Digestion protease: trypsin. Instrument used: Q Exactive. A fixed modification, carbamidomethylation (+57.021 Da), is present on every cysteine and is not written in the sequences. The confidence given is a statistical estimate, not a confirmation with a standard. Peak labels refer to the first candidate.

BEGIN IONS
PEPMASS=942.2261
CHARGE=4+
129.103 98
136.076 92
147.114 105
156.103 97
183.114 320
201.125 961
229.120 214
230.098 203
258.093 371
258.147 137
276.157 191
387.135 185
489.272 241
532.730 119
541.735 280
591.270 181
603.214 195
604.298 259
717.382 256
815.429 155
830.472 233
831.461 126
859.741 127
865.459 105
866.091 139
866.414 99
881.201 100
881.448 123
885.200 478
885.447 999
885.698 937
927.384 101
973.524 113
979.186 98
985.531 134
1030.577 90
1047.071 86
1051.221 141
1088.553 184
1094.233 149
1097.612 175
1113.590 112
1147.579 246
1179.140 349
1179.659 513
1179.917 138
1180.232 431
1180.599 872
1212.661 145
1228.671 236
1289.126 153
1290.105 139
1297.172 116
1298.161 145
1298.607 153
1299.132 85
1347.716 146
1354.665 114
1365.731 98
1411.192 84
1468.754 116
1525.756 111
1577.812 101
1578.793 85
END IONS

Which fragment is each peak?
147.114	y1
276.157	y2
489.272	y4
604.298	y5
717.382	y6
830.472	y7
1030.577	y9
1365.731	y12
1577.812	y14
973.524	y17++
1047.071	y18++
1097.612	y19++
1179.140	y20++
1228.671	y21++
1347.716	y23++
979.186	y25+++
1051.221	y27+++
1094.233	y28+++
1147.579	y29+++
1179.917	y30+++
885.200	y30++++
229.120	b2
129.103	y1-H2O
258.147	y2-H2O
201.125	a2
387.135	int(PCE)
603.214	int(PCETD)
136.076	imm. Y
885.447	y30++++ M+1
885.698	y30++++ M+2

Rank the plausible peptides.
EVPCETDQLTHVYTFVLRPDATYSILIDNVEK
Match probability: 99%